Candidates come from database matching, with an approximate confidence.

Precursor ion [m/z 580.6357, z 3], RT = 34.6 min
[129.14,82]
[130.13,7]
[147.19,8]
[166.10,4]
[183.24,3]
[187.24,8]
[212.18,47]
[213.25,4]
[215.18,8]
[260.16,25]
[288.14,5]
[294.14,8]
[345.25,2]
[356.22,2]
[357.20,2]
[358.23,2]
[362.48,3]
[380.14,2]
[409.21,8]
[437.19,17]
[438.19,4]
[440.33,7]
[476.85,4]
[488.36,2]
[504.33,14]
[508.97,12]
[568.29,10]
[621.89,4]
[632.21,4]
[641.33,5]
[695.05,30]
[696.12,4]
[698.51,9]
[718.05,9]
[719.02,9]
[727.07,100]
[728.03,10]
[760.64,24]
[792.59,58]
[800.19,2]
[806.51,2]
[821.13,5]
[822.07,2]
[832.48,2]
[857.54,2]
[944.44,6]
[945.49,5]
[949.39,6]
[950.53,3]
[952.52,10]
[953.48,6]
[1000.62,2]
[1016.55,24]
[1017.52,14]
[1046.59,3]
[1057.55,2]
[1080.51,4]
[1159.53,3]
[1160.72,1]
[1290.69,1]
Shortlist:
#1 (cam)-VMGNAGHPSSLKPIM(ox)K - 80%
#2 (cam)-VMGNAGHPSSLKP(ox)IMK - 5%
Localization is not certain.
Annotation, taking the likeliest candidate: a1 or y1-H2O 129.14; y1 147.19; a2 260.16; b2 288.14; y2 294.14; b3 345.25; y4 504.33; y9++ 508.97; y10-H2O++ 568.29; y12++ 641.33; y13++ 698.51; y14-H2O++ 718.05; y14++ 727.07; y15++ 792.59; y7 832.48; y9 1016.55; y9 iso1 1017.52

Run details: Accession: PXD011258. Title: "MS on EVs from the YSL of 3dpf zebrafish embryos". Sample organism: Danio rerio. Recorded for this sample: material: extracellular vesicles. The digestion used trypsin. These are HCD spectra acquired on LTQ Orbitrap. Low-resolution MS/MS; allow 0.5 m/z on fragment masses.